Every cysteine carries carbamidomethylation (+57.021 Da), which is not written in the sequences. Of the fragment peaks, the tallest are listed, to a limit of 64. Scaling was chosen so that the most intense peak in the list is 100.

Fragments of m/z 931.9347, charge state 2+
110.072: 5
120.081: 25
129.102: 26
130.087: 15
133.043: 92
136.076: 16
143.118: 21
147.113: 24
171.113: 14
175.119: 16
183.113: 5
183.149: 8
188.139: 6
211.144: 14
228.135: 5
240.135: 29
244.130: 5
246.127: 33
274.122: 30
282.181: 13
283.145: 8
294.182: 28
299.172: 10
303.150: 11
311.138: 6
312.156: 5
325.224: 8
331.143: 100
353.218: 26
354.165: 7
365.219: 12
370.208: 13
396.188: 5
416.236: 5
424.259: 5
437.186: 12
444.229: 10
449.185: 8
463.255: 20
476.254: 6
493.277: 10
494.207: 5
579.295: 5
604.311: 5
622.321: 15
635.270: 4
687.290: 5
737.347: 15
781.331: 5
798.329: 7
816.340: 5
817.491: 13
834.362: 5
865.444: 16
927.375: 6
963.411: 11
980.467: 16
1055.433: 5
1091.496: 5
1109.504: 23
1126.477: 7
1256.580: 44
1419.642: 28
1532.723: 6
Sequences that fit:
  GLCLYFEDKDEQAFK (confidence 0.99)
Modifications: only the fixed ones
Calculated monoisotopic mass: 1861.8557 Da
Mass error: -0.4 ppm
Intensity explained: 70%
Bond coverage: 13 of 14
Order taken from the database: G1-L2
Marked peaks: 147.113 = y1; 294.182 = y2; 365.219 = y3; 493.277 = y4; 622.321 = y5; 737.347 = y6; 865.444 = y7; 980.467 = y8; 1109.504 = y9; 1256.580 = y10; 1419.642 = y11; 1532.723 = y12; 171.113 = b2; 331.143 = b3; 444.229 = b4; 129.102 = y1-H2O; 130.087 = y1-NH3; 476.254 = y4-NH3; 604.311 = y5-H2O; 1091.496 = y9-H2O; 143.118 = a2; 303.150 = a3; 416.236 = a4; 244.130 = int(DK); 246.127 = int(LC-CO); 274.122 = int(LC); 283.145 = int(YF-CO); 311.138 = int(YF); 437.186 = int(CLY); 120.081 = immonium F; 133.043 = immonium C(cam); 136.076 = immonium Y

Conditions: The study covers Spodoptera frugiperda and Trichoplusia ni. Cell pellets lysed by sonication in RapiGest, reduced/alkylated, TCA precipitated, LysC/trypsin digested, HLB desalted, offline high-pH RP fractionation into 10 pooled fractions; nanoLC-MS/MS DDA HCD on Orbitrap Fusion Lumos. Protein cleavage by trypsin. Multiply charged fragments may be listed at their singly charged m/z, since the data were charge-deconvoluted.